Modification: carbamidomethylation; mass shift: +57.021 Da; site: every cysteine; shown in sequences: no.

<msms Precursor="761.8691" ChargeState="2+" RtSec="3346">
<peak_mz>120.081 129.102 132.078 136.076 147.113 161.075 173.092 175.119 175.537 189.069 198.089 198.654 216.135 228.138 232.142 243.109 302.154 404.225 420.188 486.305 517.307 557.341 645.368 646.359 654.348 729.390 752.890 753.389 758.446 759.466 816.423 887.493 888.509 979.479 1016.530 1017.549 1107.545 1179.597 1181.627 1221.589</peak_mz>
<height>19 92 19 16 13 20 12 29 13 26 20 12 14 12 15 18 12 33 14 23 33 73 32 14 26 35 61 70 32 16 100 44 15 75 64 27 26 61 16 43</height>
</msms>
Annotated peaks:
mz,ion
136.076,imm(Y)
161.075,a2
175.119,y1
189.069,b2
302.154,b3
486.305,y4
557.341,y5
729.390,y7
816.423,y8
979.479,y9
1107.545,y10
1221.589,y11
Candidate: GMINQYSGDAPTLR
How sure: 0.99
Mods: none; Elemental formula: C64H103N19O22S; Theoretical neutral mass: 1521.7246 Da; Error: -0.6 ppm; Share of listed intensity explained: 37%; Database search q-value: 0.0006; Observed mass: 1521.724 Da

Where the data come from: Enzyme: trypsin. Spectra were acquired on Q Exactive HF.